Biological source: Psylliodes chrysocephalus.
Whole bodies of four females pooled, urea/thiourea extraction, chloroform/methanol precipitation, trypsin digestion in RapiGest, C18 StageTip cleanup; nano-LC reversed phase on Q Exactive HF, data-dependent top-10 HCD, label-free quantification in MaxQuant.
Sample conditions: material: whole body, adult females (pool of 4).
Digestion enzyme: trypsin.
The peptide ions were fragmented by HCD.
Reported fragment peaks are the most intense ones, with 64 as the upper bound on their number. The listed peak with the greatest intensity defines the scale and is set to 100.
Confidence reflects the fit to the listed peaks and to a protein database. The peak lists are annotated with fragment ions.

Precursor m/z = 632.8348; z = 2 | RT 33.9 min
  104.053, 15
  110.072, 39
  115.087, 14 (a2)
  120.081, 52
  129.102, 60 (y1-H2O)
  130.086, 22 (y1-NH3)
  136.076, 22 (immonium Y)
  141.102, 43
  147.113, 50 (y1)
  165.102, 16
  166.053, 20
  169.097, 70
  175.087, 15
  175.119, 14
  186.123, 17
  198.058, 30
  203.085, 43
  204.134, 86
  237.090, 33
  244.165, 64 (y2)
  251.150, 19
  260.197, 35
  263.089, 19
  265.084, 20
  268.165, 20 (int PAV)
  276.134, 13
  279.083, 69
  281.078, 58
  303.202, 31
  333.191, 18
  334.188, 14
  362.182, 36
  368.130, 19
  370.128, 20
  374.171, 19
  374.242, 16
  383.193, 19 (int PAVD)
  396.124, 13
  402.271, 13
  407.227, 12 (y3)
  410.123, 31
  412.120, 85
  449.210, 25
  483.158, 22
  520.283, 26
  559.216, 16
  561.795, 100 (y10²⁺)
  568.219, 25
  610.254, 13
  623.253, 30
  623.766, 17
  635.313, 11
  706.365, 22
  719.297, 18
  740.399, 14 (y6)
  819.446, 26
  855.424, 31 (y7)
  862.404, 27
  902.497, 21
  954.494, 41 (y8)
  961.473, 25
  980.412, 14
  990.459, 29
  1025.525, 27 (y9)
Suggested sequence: AAPAVDYVAYPK - confident
Modifications: none; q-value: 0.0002; Source protein: Uncharacterized protein (PSYICH_LOCUS5905, A0A9P0CVG5); Position in protein: 117-128; Organism: Psylliodes chrysocephalus; Residues whose order the peaks leave open: Y7-A9